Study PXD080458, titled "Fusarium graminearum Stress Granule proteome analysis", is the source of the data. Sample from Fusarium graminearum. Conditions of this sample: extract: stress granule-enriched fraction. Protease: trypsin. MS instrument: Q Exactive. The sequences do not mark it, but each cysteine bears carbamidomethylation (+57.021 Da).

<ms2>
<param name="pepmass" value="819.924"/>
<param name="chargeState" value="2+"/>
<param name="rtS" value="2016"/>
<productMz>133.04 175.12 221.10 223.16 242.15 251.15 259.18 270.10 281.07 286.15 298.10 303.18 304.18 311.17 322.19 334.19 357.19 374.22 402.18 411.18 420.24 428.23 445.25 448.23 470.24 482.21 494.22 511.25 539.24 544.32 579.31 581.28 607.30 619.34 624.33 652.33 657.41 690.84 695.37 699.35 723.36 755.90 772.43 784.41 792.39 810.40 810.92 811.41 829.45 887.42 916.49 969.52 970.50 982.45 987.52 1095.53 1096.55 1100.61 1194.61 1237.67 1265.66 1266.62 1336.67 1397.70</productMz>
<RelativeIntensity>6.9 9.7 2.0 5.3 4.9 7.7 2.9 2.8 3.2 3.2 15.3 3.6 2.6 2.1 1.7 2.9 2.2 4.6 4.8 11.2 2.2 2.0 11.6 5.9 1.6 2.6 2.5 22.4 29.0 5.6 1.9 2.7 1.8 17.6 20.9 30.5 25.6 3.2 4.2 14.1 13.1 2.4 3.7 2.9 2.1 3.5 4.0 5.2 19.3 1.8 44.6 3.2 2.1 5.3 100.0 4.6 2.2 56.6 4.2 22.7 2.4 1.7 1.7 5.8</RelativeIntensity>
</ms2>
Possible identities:
1. AGICHLASGDLVAAQR, probability 0.99
Modifications: only the fixed ones; Monoisotopic mass: 1637.8308 Da; Share of listed intensity explained: 92%; Source protein: Vesicular-fusion protein sec17 (FUG_LOCUS356266, A0A4U9F9Y6); Order not fixed by the main ion series: none
Peak identities: C(cam) immonium at 133.04, y1 at 175.12, int HL-CO at 223.16, b3 at 242.15, int HL at 251.15, int CH-CO at 270.10, y2-NH3 at 286.15, int CH at 298.10, y2 at 303.18, int HLA at 322.19, y3-NH3 at 357.19, b4 at 402.18, int ICH at 411.18, y4-NH3 at 428.23, y4 at 445.25, a5 at 511.25, b5 at 539.24, y5 at 544.32, y12++ at 619.34, a6 at 624.33, b6 at 652.33, y6 at 657.41, y13-NH3++ at 690.84, a7 at 695.37, y13++ at 699.35, b7 at 723.36, y14++ at 755.90, y7 at 772.43, y15++ at 784.41, b8-H2O at 792.39, b8 at 810.40, prec-H2O++ at 810.92, prec-NH3++ at 811.41, y8 at 829.45, y9 at 916.49, y10-H2O at 969.52, y10-NH3 at 970.50, b10 at 982.45, y10 at 987.52, b11 at 1095.53, y11 at 1100.61, b12 at 1194.61, y12 at 1237.67, b14 at 1336.67, y13 at 1397.70